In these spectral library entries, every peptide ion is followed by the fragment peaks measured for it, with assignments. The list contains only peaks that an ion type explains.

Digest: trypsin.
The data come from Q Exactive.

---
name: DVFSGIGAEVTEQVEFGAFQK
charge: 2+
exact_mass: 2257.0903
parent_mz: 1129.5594
masses: [187.108, 201.124, 215.103, 228.134, 229.118, 235.108, 274.119, 276.134, 292.130, 299.172, 357.176, 362.171, 422.240, 488.215, 506.226, 550.300, 619.304, 697.369, 826.413, 925.473, 975.468, 1036.497, 1058.503, 1182.590, 1187.557, 1283.619, 1382.710, 1511.728, 1582.766, 1639.804]
heights: [37, 50, 31, 25, 30, 26, 30, 24, 25, 20, 27, 31, 24, 41, 29, 49, 22, 67, 61, 24, 23, 21, 33, 35, 23, 88, 39, 45, 23, 100]
assignment: ["a2", "VT internal", "b2", "QV internal", "EV internal", "FS internal", "FSG-H2O internal", "FQ internal", "FSG internal", "GIGA internal", "EQV internal", "b3", "y3", "b5-H2O", "b5", "y5", "b6", "y6", "y7", "y8", "b10", "y9-NH3", "b11-H2O", "y10", "b12-H2O", "y11", "y12", "y13", "y14", "y15"]
How sure: very high, 99%

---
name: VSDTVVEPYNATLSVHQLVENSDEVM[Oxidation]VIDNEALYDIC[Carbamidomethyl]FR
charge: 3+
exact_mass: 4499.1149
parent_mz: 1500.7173
masses: [173.128, 175.119, 187.108, 199.144, 201.124, 217.082, 229.118, 282.181, 286.104, 300.191, 302.135, 304.114, 322.187, 385.172, 403.183, 415.218, 456.246, 474.257, 482.217, 484.241, 502.251, 583.311, 595.303, 601.321, 710.329, 712.348, 730.358, 873.392, 986.477, 1057.515, 1186.558, 1300.598, 1305.607, 1415.628, 1528.717, 1627.777, 1710.822, 1774.812, 1853.885, 1854.387, 1885.890]
heights: [12, 30, 12, 16, 23, 13, 17, 16, 32, 12, 17, 27, 12, 100, 99, 15, 13, 34, 44, 70, 88, 23, 77, 26, 51, 24, 18, 61, 36, 39, 19, 67, 16, 81, 59, 31, 17, 18, 13, 39, 26]
assignment: ["TV-CO internal", "y1", "b2", "VV internal", "TV internal", "DT internal", "VE internal", "TVV-H2O internal", "SDT-H2O internal", "TVV internal", "b3", "SDT internal", "y2", "b4-H2O", "b4", "DTVV internal", "LVEN internal", "a5", "y3", "b5-H2O", "b5", "b6-H2O", "y4", "b6", "y5", "b7-H2O", "b7", "y6", "y7", "y8", "y9", "y10", "b24-NH3^2", "y11", "y12", "y13", "y14-CH4SO", "y14", "y32-CH4SO^2", "y32-CH4SO^2 isotope", "y32^2"]
How sure: very high, 98%

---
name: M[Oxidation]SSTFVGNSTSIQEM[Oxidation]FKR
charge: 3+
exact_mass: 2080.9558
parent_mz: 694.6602
masses: [171.077, 175.119, 207.080, 217.064, 235.075, 258.108, 405.137, 707.346, 707.847, 726.351, 756.875, 790.427, 854.421, 967.503, 990.540, 1054.533, 1155.592, 1242.633, 1349.683, 1350.690, 1413.678]
heights: [42, 74, 53, 16, 100, 26, 18, 34, 38, 28, 21, 49, 53, 21, 42, 33, 18, 38, 21, 21, 33]
assignment: ["b2-CH4SO", "y1", "a2", "b2-H2O", "b2", "b3-CH4SO", "b4-H2O", "y12^2", "y12^2 isotope", "y5", "y13^2", "y6-CH4SO", "y6", "y7", "y8-CH4SO", "y8", "y9", "y10", "y12-CH4SO", "y12-CH4SO isotope", "y12"]
How sure: very high, 99%